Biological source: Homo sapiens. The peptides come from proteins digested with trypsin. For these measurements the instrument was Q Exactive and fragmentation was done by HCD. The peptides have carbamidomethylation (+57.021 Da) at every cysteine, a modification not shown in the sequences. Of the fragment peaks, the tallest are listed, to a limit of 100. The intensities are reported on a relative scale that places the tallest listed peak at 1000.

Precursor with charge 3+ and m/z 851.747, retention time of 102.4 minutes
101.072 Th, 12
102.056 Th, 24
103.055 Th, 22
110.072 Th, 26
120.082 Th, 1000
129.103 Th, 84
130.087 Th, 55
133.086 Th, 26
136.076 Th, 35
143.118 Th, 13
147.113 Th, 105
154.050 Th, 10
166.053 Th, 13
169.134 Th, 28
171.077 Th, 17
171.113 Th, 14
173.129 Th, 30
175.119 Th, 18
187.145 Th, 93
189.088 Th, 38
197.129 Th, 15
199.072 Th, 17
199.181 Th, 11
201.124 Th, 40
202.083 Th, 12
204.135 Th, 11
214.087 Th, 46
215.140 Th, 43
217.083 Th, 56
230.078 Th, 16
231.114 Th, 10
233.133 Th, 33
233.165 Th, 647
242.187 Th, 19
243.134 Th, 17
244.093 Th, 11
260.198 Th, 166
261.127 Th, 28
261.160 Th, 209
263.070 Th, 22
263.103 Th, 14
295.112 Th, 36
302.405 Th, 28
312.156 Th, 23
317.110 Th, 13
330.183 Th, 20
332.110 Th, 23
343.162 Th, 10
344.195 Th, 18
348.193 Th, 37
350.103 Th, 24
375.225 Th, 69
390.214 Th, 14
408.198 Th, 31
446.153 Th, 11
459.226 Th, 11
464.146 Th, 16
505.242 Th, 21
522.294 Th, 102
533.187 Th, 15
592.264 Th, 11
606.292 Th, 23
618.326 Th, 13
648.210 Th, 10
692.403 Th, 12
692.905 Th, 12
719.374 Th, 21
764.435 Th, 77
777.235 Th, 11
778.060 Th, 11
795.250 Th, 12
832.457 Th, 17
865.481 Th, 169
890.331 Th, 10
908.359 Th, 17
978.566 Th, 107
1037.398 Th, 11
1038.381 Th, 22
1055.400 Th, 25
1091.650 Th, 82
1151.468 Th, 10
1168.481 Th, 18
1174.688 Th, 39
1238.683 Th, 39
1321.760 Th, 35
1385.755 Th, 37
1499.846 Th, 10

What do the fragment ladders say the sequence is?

With m/z 851.747 and charge 3+, the precursor has a neutral mass of 2552.219 Da.

y ions, from the C-terminus, starting at water plus a proton (19.018):
y1 147.113: +128.095 = K
y2 260.198: +113.085 = L/I
y3 375.225: +115.027 = D
y4 522.294: +147.069 = F
y? 764.435: +242.141 = a gap, perhaps E + L/I, or K + N
y? 865.481: +101.046 = T
y? 978.566: +113.085 = L/I
y? 1091.650: +113.084 = L/I
y? 1238.683: +147.033 = M(+15.99)
y? 1385.755: +147.072 = F
Mass difference, last y ion to MH+: 1167.47 = an open gap

The b series is read from the N-terminus and starts from a proton (1.007):
b2 261.160: +260.153 = a gap, perhaps F + L/I
b3 348.193: +87.033 = S
b5 592.264: +244.071 = a gap, perhaps D + E, or M(+15.99) + P
b? 908.359: +316.095 = an open gap
b? 1055.400: +147.041 = M(+15.99)
b? 1168.481: +113.081 = L/I

That gives [gap 260.153]S[gap 244.071][gap 316.095]M[+15.9949]LFM[+15.9949]LLT[gap 242.141]FDLK; these steps do not settle the rest. Read L as L or I.

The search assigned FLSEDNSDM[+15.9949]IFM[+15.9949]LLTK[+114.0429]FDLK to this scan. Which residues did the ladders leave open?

FL accounts for the 260.153 gap (calc. 260.152).
ED accounts for the 244.071 gap (calc. 244.070).
NSD accounts for the 316.095 gap (calc. 316.102).
K[+114.0429] accounts for the 242.141 gap (calc. 242.138).
Calculated mass 2552.218 Da; observed 2552.219 Da.

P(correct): 99%
Fragment matches: 102.056 (imm. E); 120.082 (imm. F); 129.103 (y1-H2O); 130.087 (y1-NH3); 147.113 (y1); 173.129 (internal LS-CO); 187.145 (internal LT-CO); 189.088 (internal SE-CO); 197.129 (internal LT-H2O); 199.072 (internal SE-H2O); 201.124 (internal LS); 202.083 (internal NS); 215.140 (internal LT); 217.083 (internal SE); 230.078 (internal DN); 233.133 (internal M[+15.9949]I-CO); 233.165 (a2); 242.187 (y2-H2O); 260.198 (y2); 261.127 (internal M[+15.9949]I); 261.160 (b2); 263.070 (internal DM[+15.9949]); 263.103 (internal FD); 295.112 (internal FM[+15.9949]); 317.110 (internal DNS); 330.183 (b3-H2O); 332.110 (internal SED); 344.195 (internal TK[+114.0429]); 348.193 (b3); 350.103 (internal SDM[+15.9949]); 375.225 (y3); 390.214 (internal K[+114.0429]F); 408.198 (internal M[+15.9949]IF); 446.153 (internal SEDN); 459.226 (b4-H2O); 464.146 (internal NSDM[+15.9949]); 505.242 (internal K[+114.0429]FD); 522.294 (y4); 592.264 (b5); 606.292 (internal TK[+114.0429]FD); 618.326 (internal K[+114.0429]FDL); 764.435 (y5); 865.481 (y6); 908.359 (b8); 978.566 (y7); 1037.398 (b9-H2O); 1038.381 (b9-NH3); 1055.400 (b9); 1091.650 (y8); 1151.468 (b10-NH3); 1168.481 (b10); 1174.688 (y9-CH4SO); 1238.683 (y9); 1321.760 (y10-CH4SO); 1385.755 (y10)